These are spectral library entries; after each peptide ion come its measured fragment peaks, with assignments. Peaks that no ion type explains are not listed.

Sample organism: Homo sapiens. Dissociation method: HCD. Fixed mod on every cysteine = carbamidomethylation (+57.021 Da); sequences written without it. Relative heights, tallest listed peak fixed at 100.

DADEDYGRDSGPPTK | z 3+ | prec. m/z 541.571
#1 129.103|12 [y(1)-H2O+]
#2 136.076|5 [imm(Y)]
#3 147.113|10 [y(1)+]
#4 159.077|65 [a(2)+]
#5 187.071|24 [b(2)+]
#6 217.082|11 [int(DE-CO)]
#7 245.077|5 [int(DE)]
#8 302.098|4 [b(3)+]
#9 345.213|4 [y(3)+]
#10 442.268|6 [y(4)+]
#11 457.740|5 [y(9)++]
#12 539.271|38 [y(10)++]
#13 586.324|5 [y(6)+]
#14 596.783|22 [y(11)++]
#15 652.298|13 [y(12)-H2O++]
#16 661.304|38 [y(12)++]
#17 701.355|3 [y(7)+]
#18 709.811|4 [y(13)-H2O++]
#19 718.819|100 [y(13)++]
#20 754.342|6 [y(14)++]
Conf.: high